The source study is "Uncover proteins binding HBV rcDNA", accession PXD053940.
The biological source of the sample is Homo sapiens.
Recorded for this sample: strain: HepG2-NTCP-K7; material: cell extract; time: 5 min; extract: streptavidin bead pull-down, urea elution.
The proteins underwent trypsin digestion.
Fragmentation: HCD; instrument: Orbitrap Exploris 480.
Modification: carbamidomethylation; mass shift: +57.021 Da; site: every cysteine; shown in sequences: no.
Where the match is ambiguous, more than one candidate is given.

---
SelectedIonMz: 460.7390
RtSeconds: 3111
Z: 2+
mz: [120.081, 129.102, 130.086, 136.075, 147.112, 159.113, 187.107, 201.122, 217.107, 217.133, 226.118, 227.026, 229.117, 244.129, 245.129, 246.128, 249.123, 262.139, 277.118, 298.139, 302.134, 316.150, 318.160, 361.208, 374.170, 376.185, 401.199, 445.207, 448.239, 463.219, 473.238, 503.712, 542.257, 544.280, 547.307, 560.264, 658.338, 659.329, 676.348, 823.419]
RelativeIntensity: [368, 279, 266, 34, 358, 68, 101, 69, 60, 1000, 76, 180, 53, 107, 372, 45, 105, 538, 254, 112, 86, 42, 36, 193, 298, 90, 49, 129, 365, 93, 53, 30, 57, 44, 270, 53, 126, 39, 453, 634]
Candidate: PFEVSVDK
Posterior probability: 0.99
Modified residues: none | Elemental formula: C42H65N9O14 | Monoisotopic mass: 919.4651 Da | Error: -1.8 ppm | Matched intensity: 91% | From protein: Filamin-B (FLNB, O75369) | Protein positions: 342-349 | Species: Homo sapiens | Specificity: one end was not made by the enzyme
Identified fragments: 147.112 is y1 +K, 262.139 is y2 +D, 361.208 is y3 +V, 448.239 is y4 +S, 547.307 is y5 +V, 676.348 is y6 +E, 823.419 is y7 +F, 245.129 is b2 +PF, 374.170 is b3 +E, 473.238 is b4 +V, 560.264 is b5 +S, 129.102 is y1-H2O, 130.086 is y1-NH3, 244.129 is y2-H2O, 658.338 is y6-H2O, 542.257 is b5-H2O, 217.133 is a2, 159.113 is int(VS-CO), 187.107 is int(VS), 201.122 is int(EV-CO), 229.117 is int(EV), 249.123 is int(FE-CO), 277.118 is int(FE), 298.139 is int(EVS-H2O), 302.134 is int(SVD), 316.150 is int(EVS), 376.185 is int(FEV), 401.199 is int(VSVD), 463.219 is int(FEVS), 120.081 is Imm-F